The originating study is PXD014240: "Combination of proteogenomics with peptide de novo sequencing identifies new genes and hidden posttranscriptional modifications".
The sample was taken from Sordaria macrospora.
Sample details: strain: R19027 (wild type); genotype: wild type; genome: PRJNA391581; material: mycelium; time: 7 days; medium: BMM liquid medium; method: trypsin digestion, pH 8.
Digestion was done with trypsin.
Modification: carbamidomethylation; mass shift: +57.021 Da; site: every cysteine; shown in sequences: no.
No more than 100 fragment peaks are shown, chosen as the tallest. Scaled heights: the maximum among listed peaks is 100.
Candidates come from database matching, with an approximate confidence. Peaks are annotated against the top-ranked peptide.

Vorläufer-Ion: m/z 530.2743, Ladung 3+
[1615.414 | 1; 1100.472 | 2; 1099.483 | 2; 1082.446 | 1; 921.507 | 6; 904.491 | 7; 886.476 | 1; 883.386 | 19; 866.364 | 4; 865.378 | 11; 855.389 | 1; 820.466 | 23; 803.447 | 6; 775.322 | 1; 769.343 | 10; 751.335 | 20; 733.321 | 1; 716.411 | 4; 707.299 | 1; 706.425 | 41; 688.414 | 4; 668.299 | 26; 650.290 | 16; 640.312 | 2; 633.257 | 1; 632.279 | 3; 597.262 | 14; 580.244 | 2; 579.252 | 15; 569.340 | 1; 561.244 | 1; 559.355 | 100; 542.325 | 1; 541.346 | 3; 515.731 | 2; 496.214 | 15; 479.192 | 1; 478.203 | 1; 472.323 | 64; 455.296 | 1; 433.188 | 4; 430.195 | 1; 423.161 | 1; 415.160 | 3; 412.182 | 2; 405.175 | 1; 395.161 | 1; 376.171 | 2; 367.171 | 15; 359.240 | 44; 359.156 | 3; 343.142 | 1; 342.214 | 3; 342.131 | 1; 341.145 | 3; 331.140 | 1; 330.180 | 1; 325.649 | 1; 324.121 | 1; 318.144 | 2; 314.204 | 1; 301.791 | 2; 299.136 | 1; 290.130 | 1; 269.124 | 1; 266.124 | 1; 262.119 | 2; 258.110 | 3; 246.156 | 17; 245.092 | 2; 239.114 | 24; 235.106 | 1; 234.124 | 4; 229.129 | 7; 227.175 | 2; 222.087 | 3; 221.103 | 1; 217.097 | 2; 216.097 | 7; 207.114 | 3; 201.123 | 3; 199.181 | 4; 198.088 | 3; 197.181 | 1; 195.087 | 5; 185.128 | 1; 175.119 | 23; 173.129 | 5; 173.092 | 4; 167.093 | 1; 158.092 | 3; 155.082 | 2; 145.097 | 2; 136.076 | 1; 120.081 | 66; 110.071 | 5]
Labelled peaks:
175.119: y1+ +R
246.156: y2+ +A
359.240: y3+ +I
472.323: y4+ +L
559.355: y5+ +S
706.425: y6+ +F
820.466: y7+ +N
921.507: y8+ +T
239.114: b2+ +TH
367.171: b3+ +Q
496.214: b4+ +E
597.262: b5+ +T
299.136: b5++
668.299: b6+ +A
769.343: b7+ +T
883.386: b8+ +N
515.731: b9++ +F
158.092: y1-NH3+
229.129: y2-NH3+
342.214: y3-NH3+
455.296: y4-NH3+
541.346: y5-H2O+
542.325: y5-NH3+
688.414: y6-H2O+
803.447: y7-NH3+
904.491: y8-NH3+
221.103: b2-H2O+
478.203: b4-H2O+
479.192: b4-NH3+
579.252: b5-H2O+
290.130: b5-H2O++
650.290: b6-H2O+
325.649: b6-H2O++
751.335: b7-H2O+
376.171: b7-H2O++
865.378: b8-H2O+
866.364: b8-NH3+
433.188: b8-H2O++
1099.483: b10-H2O+
1100.472: b10-NH3+
855.389: a8+
145.097: int(TA-CO)
155.082: int(TA-H2O)
173.092: int(TA)
173.129: int(SL-CO)
185.128: int(IA)
198.088: int(TN-H2O)
199.181: int(LI-CO)
201.123: int(SL)
207.114: int(FS-CO)
216.097: int(TN)
217.097: int(FS-H2O)
227.175: int(LI)
234.124: int(NF-CO)
235.106: int(FS)
258.110: int(QE)
262.119: int(NF)
266.124: int(HQ)
314.204: int(SLI)
341.145: int(QET-H2O)
359.156: int(QET)
430.195: int(QETA)
110.071: Imm-H
120.081: Imm-F
Best candidate: THQETATNFSLIAR 99%
PTMs: none; Precursor mass error: +0.3 ppm; Intensity explained: 93%; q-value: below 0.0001; Species: Sordaria macrospora; Order not fixed by the main ion series: T1-H2